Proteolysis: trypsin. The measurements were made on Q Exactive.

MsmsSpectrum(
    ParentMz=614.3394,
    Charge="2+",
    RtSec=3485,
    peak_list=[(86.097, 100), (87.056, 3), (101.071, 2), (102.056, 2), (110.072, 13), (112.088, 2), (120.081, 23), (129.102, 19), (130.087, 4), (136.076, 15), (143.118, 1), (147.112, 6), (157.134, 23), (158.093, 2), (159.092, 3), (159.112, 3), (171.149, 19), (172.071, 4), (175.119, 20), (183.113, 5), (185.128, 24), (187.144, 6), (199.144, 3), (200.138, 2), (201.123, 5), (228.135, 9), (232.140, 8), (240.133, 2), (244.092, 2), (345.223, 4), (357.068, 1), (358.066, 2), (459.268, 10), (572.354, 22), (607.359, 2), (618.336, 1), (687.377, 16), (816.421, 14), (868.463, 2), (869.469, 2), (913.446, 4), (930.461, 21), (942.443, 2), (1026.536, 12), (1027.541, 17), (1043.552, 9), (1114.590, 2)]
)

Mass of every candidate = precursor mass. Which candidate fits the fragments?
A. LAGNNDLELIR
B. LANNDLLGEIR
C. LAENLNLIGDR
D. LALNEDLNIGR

Result: D, LALNEDLNIGR. Looking at matched b and y ions, we get 4 for A, 4 for B, 5 for C and 11 for D.

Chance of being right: 99%
Identified fragments: 175.119 [y1]; 232.140 [y2]; 345.223 [y3]; 459.268 [y4]; 572.354 [y5]; 687.377 [y6]; 816.421 [y7]; 930.461 [y8]; 1043.552 [y9]; 1114.590 [y10]; 185.128 [b2]; 158.093 [y1-NH3]; 913.446 [y8-NH3]; 157.134 [a2]; 200.138 [internal LN-CO]; 228.135 [internal LN]; 244.092 [internal NE]; 86.097 [immonium L/I]; 87.056 [immonium N]; 102.056 [immonium E]; 112.088 [immonium R-NH3]